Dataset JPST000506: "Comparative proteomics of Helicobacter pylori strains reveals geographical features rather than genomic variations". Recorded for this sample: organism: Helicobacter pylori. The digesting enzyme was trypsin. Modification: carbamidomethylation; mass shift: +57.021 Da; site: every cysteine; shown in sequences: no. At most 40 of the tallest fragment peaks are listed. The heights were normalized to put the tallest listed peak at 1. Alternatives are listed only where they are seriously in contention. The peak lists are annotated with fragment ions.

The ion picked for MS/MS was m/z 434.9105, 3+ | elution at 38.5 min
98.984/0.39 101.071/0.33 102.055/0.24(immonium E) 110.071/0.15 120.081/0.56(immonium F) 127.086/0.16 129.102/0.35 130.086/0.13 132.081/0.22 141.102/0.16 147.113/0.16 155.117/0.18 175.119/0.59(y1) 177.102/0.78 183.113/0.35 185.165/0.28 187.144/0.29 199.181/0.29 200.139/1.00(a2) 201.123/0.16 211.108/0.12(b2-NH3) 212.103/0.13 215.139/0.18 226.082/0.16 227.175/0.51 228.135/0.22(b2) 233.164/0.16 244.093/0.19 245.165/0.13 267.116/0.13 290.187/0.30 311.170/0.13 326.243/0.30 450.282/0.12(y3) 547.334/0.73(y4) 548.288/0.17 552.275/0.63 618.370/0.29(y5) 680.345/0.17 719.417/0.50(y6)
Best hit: NLENLTAPFKR - almost certain, 99%
Modifications: none
Chemical formula: C58H95N17O17
Mass error: +0.4 ppm
Share of listed intensity explained: 36%
Bonds covered: 6 of 10
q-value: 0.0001
Precursor neutral mass: 1301.710 Da
Stretches of unproven order: N1-L2, E3-L5, F9-K10